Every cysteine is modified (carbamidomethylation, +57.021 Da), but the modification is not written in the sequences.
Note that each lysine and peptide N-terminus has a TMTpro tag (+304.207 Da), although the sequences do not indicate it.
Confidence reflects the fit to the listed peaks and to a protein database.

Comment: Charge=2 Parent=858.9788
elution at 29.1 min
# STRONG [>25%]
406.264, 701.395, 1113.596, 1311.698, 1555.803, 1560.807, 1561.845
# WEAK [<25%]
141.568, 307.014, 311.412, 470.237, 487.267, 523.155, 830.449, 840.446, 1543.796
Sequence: TPTPSVETLPQSR (fairly confident)
Mods: only the fixed ones; Mass error: +3.0 ppm; Explained intensity: 54%; Cleavages seen: 5 of 12; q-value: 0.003; Observed mass: 1715.943 Da
Peak identities: b1+ at 406.264, y4-NH3+ at 470.237, y4+ at 487.267, y6+ at 701.395, y7+ at 830.449, y10+ at 1113.596, y12+ at 1311.698

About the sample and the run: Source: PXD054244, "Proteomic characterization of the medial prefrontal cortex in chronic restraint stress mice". The specimen is from Mus musculus. The sample: material: medial prefrontal cortex. Protease for the digest: trypsin. The instrument in this experiment was Orbitrap Fusion Lumos.